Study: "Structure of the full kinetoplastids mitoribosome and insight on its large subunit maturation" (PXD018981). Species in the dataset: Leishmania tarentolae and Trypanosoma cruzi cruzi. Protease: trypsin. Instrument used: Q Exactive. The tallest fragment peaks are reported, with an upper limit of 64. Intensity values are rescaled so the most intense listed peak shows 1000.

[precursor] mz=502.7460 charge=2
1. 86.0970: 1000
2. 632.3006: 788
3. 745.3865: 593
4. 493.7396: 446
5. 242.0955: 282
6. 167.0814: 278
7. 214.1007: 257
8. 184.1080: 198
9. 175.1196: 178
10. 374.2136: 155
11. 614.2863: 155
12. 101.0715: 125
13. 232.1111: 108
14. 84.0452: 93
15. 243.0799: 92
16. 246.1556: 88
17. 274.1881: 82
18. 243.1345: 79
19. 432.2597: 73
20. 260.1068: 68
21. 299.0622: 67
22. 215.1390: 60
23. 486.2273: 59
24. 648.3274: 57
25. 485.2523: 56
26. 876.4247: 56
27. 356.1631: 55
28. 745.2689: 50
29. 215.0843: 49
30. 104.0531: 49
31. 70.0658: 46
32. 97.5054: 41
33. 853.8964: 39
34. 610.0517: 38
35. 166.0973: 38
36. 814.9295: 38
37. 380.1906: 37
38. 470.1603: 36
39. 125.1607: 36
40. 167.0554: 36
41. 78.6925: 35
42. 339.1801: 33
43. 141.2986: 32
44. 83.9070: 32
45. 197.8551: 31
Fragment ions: 84.0452 E-H2O immonium, 86.0970 L/I immonium, 101.0715 a1, 104.0531 M immonium, 175.1196 y1, 215.1390 internal-IE-CO, 232.1111 a2, 242.0955 b2-H2O, 243.0799 b2-NH3, 243.1345 internal-IE, 246.1556 y2, 260.1068 b2, 356.1631 b3-NH3, 374.2136 y3, 485.2523 y4-H2O, 486.2273 y4-NH3, 493.7396 precursor-H2O^2, 614.2863 y5-H2O, 632.3006 y5, 745.3865 y6, 876.4247 y7
Proposed peptides:
1) QMIEEQAR (prob. 99%)
Bond coverage: 6 of 7; Observed mass: 1003.477 Da